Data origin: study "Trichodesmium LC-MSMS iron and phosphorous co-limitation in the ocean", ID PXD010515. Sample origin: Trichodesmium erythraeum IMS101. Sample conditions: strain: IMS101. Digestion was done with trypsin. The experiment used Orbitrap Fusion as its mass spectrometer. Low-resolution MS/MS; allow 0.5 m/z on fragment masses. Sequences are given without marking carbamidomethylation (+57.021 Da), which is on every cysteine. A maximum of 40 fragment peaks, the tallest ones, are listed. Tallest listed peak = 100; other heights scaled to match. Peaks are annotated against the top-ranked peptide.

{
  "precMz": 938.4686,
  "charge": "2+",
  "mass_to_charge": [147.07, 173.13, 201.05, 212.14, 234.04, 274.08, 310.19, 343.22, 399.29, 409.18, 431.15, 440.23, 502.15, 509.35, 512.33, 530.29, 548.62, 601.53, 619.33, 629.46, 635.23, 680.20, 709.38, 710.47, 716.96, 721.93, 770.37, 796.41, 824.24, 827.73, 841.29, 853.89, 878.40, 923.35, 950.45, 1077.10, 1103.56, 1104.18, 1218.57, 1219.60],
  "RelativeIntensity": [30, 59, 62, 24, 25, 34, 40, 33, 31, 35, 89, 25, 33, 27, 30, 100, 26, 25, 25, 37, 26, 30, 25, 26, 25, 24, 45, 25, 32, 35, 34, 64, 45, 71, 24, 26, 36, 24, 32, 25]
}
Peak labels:
- y1 +K, 147.07
- y2 +S, 234.04
- y6, 619.33
- y11, 1218.57
- b2 +SI, 201.05
- b4 +AA, 343.22
- b5-H2O, 440.23
- a2, 173.13
- y11 13C, 1219.60
Possible sequences:
  SIAADTVEQNEVAQSVSK: 0.90
Modified residues: none; Chemical formula: C77H130N22O32; Calculated mass: 1874.9222 Da; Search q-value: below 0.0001; Taxon: Trichodesmium erythraeum; Measured neutral mass: 1874.923 Da; Stretches of unproven order: S1-I2, D5-V7, E8-V12, A13-V16